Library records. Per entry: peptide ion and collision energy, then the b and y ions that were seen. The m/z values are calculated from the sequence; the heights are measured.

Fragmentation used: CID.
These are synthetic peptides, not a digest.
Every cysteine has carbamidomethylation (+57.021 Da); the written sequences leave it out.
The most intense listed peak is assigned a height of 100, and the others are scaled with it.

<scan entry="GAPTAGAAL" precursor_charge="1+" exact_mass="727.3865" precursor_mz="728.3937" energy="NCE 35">
<msms>
<Peak mz="226.119" relInt="1" ann="b3"/>
<Peak mz="327.166" relInt="1" ann="b4"/>
<Peak mz="331.198" relInt="1" ann="y4"/>
<Peak mz="398.203" relInt="14" ann="b5"/>
<Peak mz="402.235" relInt="7" ann="y5"/>
<Peak mz="455.225" relInt="9" ann="b6"/>
<Peak mz="503.282" relInt="1" ann="y6"/>
<Peak mz="526.262" relInt="55" ann="b7"/>
<Peak mz="597.299" relInt="100" ann="b8"/>
<Peak mz="600.335" relInt="22" ann="y7"/>
<Peak mz="671.372" relInt="1" ann="y8"/>
</msms>
</scan>

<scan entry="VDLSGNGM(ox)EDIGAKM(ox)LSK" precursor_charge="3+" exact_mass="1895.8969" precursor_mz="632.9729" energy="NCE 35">
<msms>
<Peak mz="215.103" relInt="6" ann="b2"/>
<Peak mz="234.145" relInt="1" ann="y2"/>
<Peak mz="328.187" relInt="5" ann="b3"/>
<Peak mz="347.202" relInt="1" ann="y6++"/>
<Peak mz="347.229" relInt="1" ann="y3"/>
<Peak mz="375.713" relInt="2" ann="y7++"/>
<Peak mz="415.219" relInt="5" ann="b4"/>
<Peak mz="432.255" relInt="11" ann="y8++"/>
<Peak mz="472.240" relInt="1" ann="b5"/>
<Peak mz="489.768" relInt="1" ann="y9++"/>
<Peak mz="494.264" relInt="1" ann="y4"/>
<Peak mz="554.289" relInt="3" ann="y10++"/>
<Peak mz="586.283" relInt="2" ann="b6"/>
<Peak mz="622.359" relInt="4" ann="y5"/>
<Peak mz="627.807" relInt="1" ann="y11++"/>
<Peak mz="643.305" relInt="1" ann="b7"/>
<Peak mz="656.318" relInt="13" ann="y12++"/>
<Peak mz="693.396" relInt="1" ann="y6"/>
<Peak mz="702.327" relInt="1" ann="b14++"/>
<Peak mz="713.339" relInt="13" ann="y13++"/>
<Peak mz="741.850" relInt="71" ann="y14++"/>
<Peak mz="750.418" relInt="2" ann="y7"/>
<Peak mz="785.366" relInt="100" ann="y15++"/>
<Peak mz="790.340" relInt="1" ann="b8"/>
<Peak mz="841.908" relInt="67" ann="y16++"/>
<Peak mz="863.502" relInt="1" ann="y8"/>
<Peak mz="875.903" relInt="1" ann="b17++"/>
<Peak mz="899.422" relInt="27" ann="y17++"/>
<Peak mz="919.383" relInt="1" ann="b9"/>
<Peak mz="978.529" relInt="1" ann="y9"/>
<Peak mz="1034.410" relInt="3" ann="b10"/>
<Peak mz="1107.571" relInt="1" ann="y10"/>
<Peak mz="1147.494" relInt="1" ann="b11"/>
<Peak mz="1275.552" relInt="1" ann="b13"/>
</msms>
</scan>

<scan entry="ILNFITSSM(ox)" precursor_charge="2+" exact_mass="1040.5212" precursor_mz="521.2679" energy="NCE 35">
<msms>
<Peak mz="166.053" relInt="28" ann="y1"/>
<Peak mz="227.175" relInt="4" ann="b2"/>
<Peak mz="253.085" relInt="14" ann="y2"/>
<Peak mz="340.117" relInt="28" ann="y3"/>
<Peak mz="341.218" relInt="10" ann="b3"/>
<Peak mz="441.165" relInt="100" ann="y4"/>
<Peak mz="488.287" relInt="42" ann="b4"/>
<Peak mz="554.249" relInt="18" ann="y5"/>
<Peak mz="601.371" relInt="98" ann="b5"/>
<Peak mz="701.317" relInt="4" ann="y6"/>
<Peak mz="702.419" relInt="31" ann="b6"/>
<Peak mz="789.451" relInt="7" ann="b7"/>
<Peak mz="815.360" relInt="3" ann="y7"/>
<Peak mz="876.483" relInt="39" ann="b8"/>
<Peak mz="928.444" relInt="3" ann="y8"/>
</msms>
</scan>

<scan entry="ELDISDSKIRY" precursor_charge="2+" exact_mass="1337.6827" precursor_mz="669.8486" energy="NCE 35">
<msms>
<Peak mz="243.134" relInt="2" ann="b2"/>
<Peak mz="333.700" relInt="3" ann="y5++"/>
<Peak mz="338.182" relInt="19" ann="y2"/>
<Peak mz="358.161" relInt="12" ann="b3"/>
<Peak mz="391.214" relInt="2" ann="y6++"/>
<Peak mz="434.730" relInt="13" ann="y7++"/>
<Peak mz="451.266" relInt="19" ann="y3"/>
<Peak mz="471.245" relInt="3" ann="b4"/>
<Peak mz="491.272" relInt="47" ann="y8++"/>
<Peak mz="501.261" relInt="1" ann="b9++"/>
<Peak mz="548.785" relInt="54" ann="y9++"/>
<Peak mz="558.277" relInt="3" ann="b5"/>
<Peak mz="579.312" relInt="58" ann="b10++"/>
<Peak mz="579.361" relInt="58" ann="y4"/>
<Peak mz="605.327" relInt="25" ann="y10++"/>
<Peak mz="666.393" relInt="1" ann="y5"/>
<Peak mz="673.304" relInt="1" ann="b6"/>
<Peak mz="760.336" relInt="2" ann="b7"/>
<Peak mz="781.420" relInt="28" ann="y6"/>
<Peak mz="868.452" relInt="100" ann="y7"/>
<Peak mz="888.431" relInt="2" ann="b8"/>
<Peak mz="981.536" relInt="20" ann="y8"/>
<Peak mz="1001.515" relInt="8" ann="b9"/>
<Peak mz="1096.563" relInt="19" ann="y9"/>
<Peak mz="1157.616" relInt="1" ann="b10"/>
<Peak mz="1209.647" relInt="1" ann="y10"/>
</msms>
</scan>

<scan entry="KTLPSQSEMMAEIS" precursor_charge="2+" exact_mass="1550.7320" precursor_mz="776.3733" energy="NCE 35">
<msms>
<Peak mz="219.134" relInt="1" ann="y2"/>
<Peak mz="230.150" relInt="1" ann="b2"/>
<Peak mz="343.234" relInt="8" ann="b3"/>
<Peak mz="348.177" relInt="2" ann="y3"/>
<Peak mz="419.214" relInt="3" ann="y4"/>
<Peak mz="436.230" relInt="1" ann="b8++"/>
<Peak mz="440.287" relInt="1" ann="b4"/>
<Peak mz="501.750" relInt="1" ann="b9++"/>
<Peak mz="527.319" relInt="2" ann="b5"/>
<Peak mz="550.254" relInt="4" ann="y5"/>
<Peak mz="567.270" relInt="3" ann="b10++"/>
<Peak mz="602.789" relInt="3" ann="b11++"/>
<Peak mz="655.377" relInt="6" ann="b6"/>
<Peak mz="667.310" relInt="81" ann="b12++"/>
<Peak mz="681.295" relInt="2" ann="y6"/>
<Peak mz="723.852" relInt="100" ann="b13++"/>
<Peak mz="742.409" relInt="2" ann="b7"/>
<Peak mz="810.337" relInt="1" ann="y7"/>
<Peak mz="871.452" relInt="5" ann="b8"/>
<Peak mz="897.369" relInt="4" ann="y8"/>
<Peak mz="1002.492" relInt="9" ann="b9"/>
<Peak mz="1025.428" relInt="1" ann="y9"/>
<Peak mz="1112.460" relInt="1" ann="y10"/>
<Peak mz="1133.533" relInt="11" ann="b10"/>
<Peak mz="1204.570" relInt="10" ann="b11"/>
<Peak mz="1209.513" relInt="12" ann="y11"/>
<Peak mz="1322.597" relInt="1" ann="y12"/>
<Peak mz="1333.613" relInt="27" ann="b12"/>
<Peak mz="1423.644" relInt="1" ann="y13"/>
<Peak mz="1446.697" relInt="1" ann="b13"/>
</msms>
</scan>

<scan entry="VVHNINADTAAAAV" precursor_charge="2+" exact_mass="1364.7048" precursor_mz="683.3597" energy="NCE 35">
<msms>
<Peak mz="199.144" relInt="1" ann="b2"/>
<Peak mz="260.160" relInt="1" ann="y3"/>
<Peak mz="331.198" relInt="1" ann="y4"/>
<Peak mz="336.203" relInt="1" ann="b3"/>
<Peak mz="402.235" relInt="1" ann="y5"/>
<Peak mz="432.222" relInt="1" ann="b8++"/>
<Peak mz="450.246" relInt="1" ann="b4"/>
<Peak mz="503.282" relInt="1" ann="y6"/>
<Peak mz="518.265" relInt="4" ann="b10++"/>
<Peak mz="553.783" relInt="18" ann="b11++"/>
<Peak mz="563.330" relInt="2" ann="b5"/>
<Peak mz="584.291" relInt="1" ann="y12++"/>
<Peak mz="589.302" relInt="66" ann="b12++"/>
<Peak mz="618.309" relInt="1" ann="y7"/>
<Peak mz="624.820" relInt="100" ann="b13++"/>
<Peak mz="633.826" relInt="1" ann="y13++"/>
<Peak mz="677.373" relInt="1" ann="b6"/>
<Peak mz="689.346" relInt="1" ann="y8"/>
<Peak mz="748.410" relInt="3" ann="b7"/>
<Peak mz="803.389" relInt="1" ann="y9"/>
<Peak mz="863.437" relInt="3" ann="b8"/>
<Peak mz="916.473" relInt="1" ann="y10"/>
<Peak mz="964.485" relInt="2" ann="b9"/>
<Peak mz="1030.516" relInt="1" ann="y11"/>
<Peak mz="1035.522" relInt="4" ann="b10"/>
<Peak mz="1106.559" relInt="8" ann="b11"/>
<Peak mz="1167.575" relInt="1" ann="y12"/>
<Peak mz="1177.596" relInt="7" ann="b12"/>
<Peak mz="1248.633" relInt="1" ann="b13"/>
<Peak mz="1266.644" relInt="1" ann="y13"/>
</msms>
</scan>

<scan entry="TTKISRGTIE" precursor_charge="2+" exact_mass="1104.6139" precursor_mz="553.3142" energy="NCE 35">
<msms>
<Peak mz="203.103" relInt="4" ann="b2"/>
<Peak mz="261.145" relInt="5" ann="y2"/>
<Peak mz="288.161" relInt="1" ann="y5++"/>
<Peak mz="331.198" relInt="5" ann="b3"/>
<Peak mz="344.211" relInt="1" ann="b6++"/>
<Peak mz="362.192" relInt="1" ann="y3"/>
<Peak mz="372.722" relInt="1" ann="b7++"/>
<Peak mz="388.219" relInt="1" ann="y7++"/>
<Peak mz="419.214" relInt="1" ann="y4"/>
<Peak mz="423.246" relInt="7" ann="b8++"/>
<Peak mz="444.282" relInt="26" ann="b4"/>
<Peak mz="452.267" relInt="100" ann="y8++"/>
<Peak mz="479.788" relInt="31" ann="b9++"/>
<Peak mz="502.790" relInt="10" ann="y9++"/>
<Peak mz="531.314" relInt="22" ann="b5"/>
<Peak mz="575.315" relInt="5" ann="y5"/>
<Peak mz="662.347" relInt="67" ann="y6"/>
<Peak mz="687.415" relInt="6" ann="b6"/>
<Peak mz="744.436" relInt="2" ann="b7"/>
<Peak mz="775.431" relInt="74" ann="y7"/>
<Peak mz="845.484" relInt="10" ann="b8"/>
<Peak mz="903.526" relInt="22" ann="y8"/>
<Peak mz="958.568" relInt="7" ann="b9"/>
<Peak mz="1004.573" relInt="1" ann="y9"/>
</msms>
</scan>

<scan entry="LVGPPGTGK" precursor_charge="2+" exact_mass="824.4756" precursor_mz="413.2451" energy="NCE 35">
<msms>
<Peak mz="147.113" relInt="1" ann="y1"/>
<Peak mz="204.134" relInt="1" ann="y2"/>
<Peak mz="213.160" relInt="32" ann="b2"/>
<Peak mz="230.132" relInt="1" ann="y5++"/>
<Peak mz="270.181" relInt="3" ann="b3"/>
<Peak mz="278.658" relInt="1" ann="y6++"/>
<Peak mz="305.182" relInt="1" ann="y3"/>
<Peak mz="307.169" relInt="2" ann="y7++"/>
<Peak mz="356.703" relInt="2" ann="y8++"/>
<Peak mz="362.203" relInt="1" ann="y4"/>
<Peak mz="367.234" relInt="1" ann="b4"/>
<Peak mz="459.256" relInt="1" ann="y5"/>
<Peak mz="464.287" relInt="1" ann="b5"/>
<Peak mz="521.308" relInt="1" ann="b6"/>
<Peak mz="556.309" relInt="4" ann="y6"/>
<Peak mz="613.330" relInt="100" ann="y7"/>
<Peak mz="622.356" relInt="1" ann="b7"/>
<Peak mz="679.377" relInt="1" ann="b8"/>
<Peak mz="712.399" relInt="2" ann="y8"/>
</msms>
</scan>